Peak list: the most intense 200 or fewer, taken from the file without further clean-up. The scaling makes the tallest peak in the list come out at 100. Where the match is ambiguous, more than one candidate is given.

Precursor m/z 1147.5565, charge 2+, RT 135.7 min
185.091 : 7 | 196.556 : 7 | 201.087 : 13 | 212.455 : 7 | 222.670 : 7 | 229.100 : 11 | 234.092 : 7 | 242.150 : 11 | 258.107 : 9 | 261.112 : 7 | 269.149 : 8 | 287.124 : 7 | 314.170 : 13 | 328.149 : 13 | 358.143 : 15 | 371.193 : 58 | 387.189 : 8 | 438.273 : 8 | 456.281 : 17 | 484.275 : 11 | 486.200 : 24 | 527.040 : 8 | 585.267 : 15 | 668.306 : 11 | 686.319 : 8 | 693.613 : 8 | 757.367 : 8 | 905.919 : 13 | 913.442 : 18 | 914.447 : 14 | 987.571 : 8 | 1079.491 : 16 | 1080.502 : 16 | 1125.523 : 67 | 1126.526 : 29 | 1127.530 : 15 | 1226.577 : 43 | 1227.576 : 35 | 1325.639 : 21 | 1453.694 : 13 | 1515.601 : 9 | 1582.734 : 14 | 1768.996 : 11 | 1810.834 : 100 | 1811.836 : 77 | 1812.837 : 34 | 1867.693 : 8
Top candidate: AELGIPMEQVTPDEMTYLTR - very high, 99%
Chemical formula: C99H160N24O34S2
Calculated mass: 2293.0970 Da
Error: +0.6 ppm
Explained intensity: 77%
Taxon: Sparus aurata
Neutral mass: 2293.098 Da
Stretches of unproven order: A1-E2, P6-M7, P12-D13, E14-R20
Peak labels: 913.442 [y7], 1125.523 [y9], 1226.577 [y10], 1325.639 [y11], 1453.694 [y12], 1582.734 [y13], 1810.834 [y15], 905.919 [y15++], 201.087 [b2], 314.170 [b3], 371.193 [b4], 484.275 [b5], 456.281 [a5], 229.100 [int. PM], 258.107 [int. EQ], 358.143 [int. PME], 486.200 [int. PMEQ], 585.267 [int. PMEQV], 686.319 [int. PMEQVT], 914.447 [y7 isotope], 1126.526 [y9 isotope], 1127.530 [y9 2nd isotope], 1227.576 [y10 isotope], 1811.836 [y15 isotope], 1812.837 [y15 2nd isotope]

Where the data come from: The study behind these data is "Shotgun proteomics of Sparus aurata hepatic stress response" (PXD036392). Derived from Sparus aurata. Digestion was done with trypsin. The instrument in this experiment was Q Exactive.